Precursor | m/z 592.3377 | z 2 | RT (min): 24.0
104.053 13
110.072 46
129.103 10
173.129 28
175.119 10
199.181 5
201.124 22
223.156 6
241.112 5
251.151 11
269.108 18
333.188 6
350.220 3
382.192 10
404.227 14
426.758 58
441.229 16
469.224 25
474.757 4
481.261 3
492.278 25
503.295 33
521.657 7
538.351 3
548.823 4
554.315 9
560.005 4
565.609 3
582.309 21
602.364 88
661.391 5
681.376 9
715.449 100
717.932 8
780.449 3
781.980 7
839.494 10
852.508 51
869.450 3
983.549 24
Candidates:
1. SLMHLVVAGTR (confidence 0.99)
Modifications: none
Formula: C51H90N16O14S
Monoisotopic mass: 1182.6543 Da
Share of listed intensity explained: 91%
Backbone bonds with an ion: 9 of 10
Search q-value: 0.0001
Protein: Polyribonucleotide nucleotidyltransferase (pnp, A0A1M6B5I4)
Precursor neutral mass: 1182.661 Da
Order not shown by the fragments: G9-T10
Fragment annotation: y1 = 175.119; y3 = 333.188; y4 = 404.227; y5 = 503.295; y6 = 602.364; y7 = 715.449; y8 = 852.508; y8++ = 426.758; y9 = 983.549; y9++ = 492.278; y10++ = 548.823; b2 = 201.124; b4 = 469.224; b5 = 582.309; b6 = 681.376; b7 = 780.449; a2 = 173.129; a4 = 441.229; a5 = 554.315; int(HL-CO) = 223.156; int(MH-CO) = 241.112; int(HL) = 251.151; int(MH) = 269.108; int(HLV) = 350.220; int(LMH) = 382.192; int(MHLV) = 481.261; immonium M = 104.053; immonium H = 110.072

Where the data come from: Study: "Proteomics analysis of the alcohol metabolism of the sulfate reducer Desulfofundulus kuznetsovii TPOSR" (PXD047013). The sample material stems from Desulfofundulus sp. TPOSR. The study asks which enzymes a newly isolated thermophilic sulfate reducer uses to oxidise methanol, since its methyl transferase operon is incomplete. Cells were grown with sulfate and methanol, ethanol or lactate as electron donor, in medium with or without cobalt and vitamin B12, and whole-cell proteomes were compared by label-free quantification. The sample: strain: TPOSR (DSM 110707); genome: GCF_011393055.1; material: cells; treatment: lactate (20 mM) as electron donor; time: mid-exponential phase. Proteins were proteolysed with trypsin. Precursors were fragmented using HCD; instrument: Orbitrap Exploris 480.